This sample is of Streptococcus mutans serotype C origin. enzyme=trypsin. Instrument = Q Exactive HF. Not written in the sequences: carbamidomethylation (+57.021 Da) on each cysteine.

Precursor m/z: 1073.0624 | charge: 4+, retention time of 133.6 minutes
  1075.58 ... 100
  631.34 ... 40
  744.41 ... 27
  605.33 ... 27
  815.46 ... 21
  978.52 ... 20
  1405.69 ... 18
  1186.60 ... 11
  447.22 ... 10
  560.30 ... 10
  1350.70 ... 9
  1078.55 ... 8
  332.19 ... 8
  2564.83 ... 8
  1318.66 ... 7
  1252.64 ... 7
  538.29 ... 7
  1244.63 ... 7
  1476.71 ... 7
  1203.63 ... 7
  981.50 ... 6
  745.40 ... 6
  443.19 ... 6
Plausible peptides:
#1 SFIKEPDNFLNSLTLVNSLHSFPVLASDQPYAIALDGQK: very likely, 90%
Modified residues: none; Formula: C196H302N48O60; Precursor mass error: +3.5 ppm; Bonds covered: 15 of 38; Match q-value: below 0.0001; Taxon: Streptococcus mutans; Precursor neutral mass: 4288.220 Da; Residues whose order the peaks leave open: S1-E5, P6-F22, P23-V24, G37-K39
Peaks accounted for: y_3+ +GQK = 332.19, y_4+ +D = 447.22, y_5+ +L = 560.30, y_6+ +A = 631.34, y_7+ +I = 744.41, y_8+ +A = 815.46, y_9+ +Y = 978.52, y_10+ +P = 1075.58, y_10++ = 538.29, y_11+ +Q = 1203.63, y_12+ +D = 1318.66, y_13+ +S = 1405.69, y_14+ +A = 1476.71, b_5+ = 605.33, b_22++ = 1252.64, b_24++ +PV = 1350.70, y_11-NH3+ = 1186.60